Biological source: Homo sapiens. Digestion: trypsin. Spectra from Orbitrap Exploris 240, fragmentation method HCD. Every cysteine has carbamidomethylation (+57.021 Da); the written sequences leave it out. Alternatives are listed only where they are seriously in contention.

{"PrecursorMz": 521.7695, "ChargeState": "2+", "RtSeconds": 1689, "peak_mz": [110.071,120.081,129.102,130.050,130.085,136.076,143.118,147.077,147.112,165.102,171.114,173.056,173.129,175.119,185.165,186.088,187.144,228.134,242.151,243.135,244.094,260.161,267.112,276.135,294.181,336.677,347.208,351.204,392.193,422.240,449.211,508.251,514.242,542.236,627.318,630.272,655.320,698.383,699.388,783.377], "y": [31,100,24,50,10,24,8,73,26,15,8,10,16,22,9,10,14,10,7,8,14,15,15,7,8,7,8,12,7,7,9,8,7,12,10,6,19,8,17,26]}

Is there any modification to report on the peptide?
None to report.

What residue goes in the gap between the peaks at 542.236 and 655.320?
Spacing 113.084 -> leucine or isoleucine (L/I), residue mass 113.084.

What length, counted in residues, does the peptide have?
Peptide length = 8 residues.

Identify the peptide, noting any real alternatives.
FQEHLQLQ - secure

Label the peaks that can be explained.
110.071 = imm. H, 120.081 = imm. F, 130.050 = y1-NH3, 147.077 = y1, 242.151 = y2-H2O, 243.135 = y2-NH3, 260.161 = y2, 276.135 = b2, 392.193 = b6++, 508.251 = internal-QEHL, 514.242 = a4, 542.236 = b4, 655.320 = b5, 783.377 = b6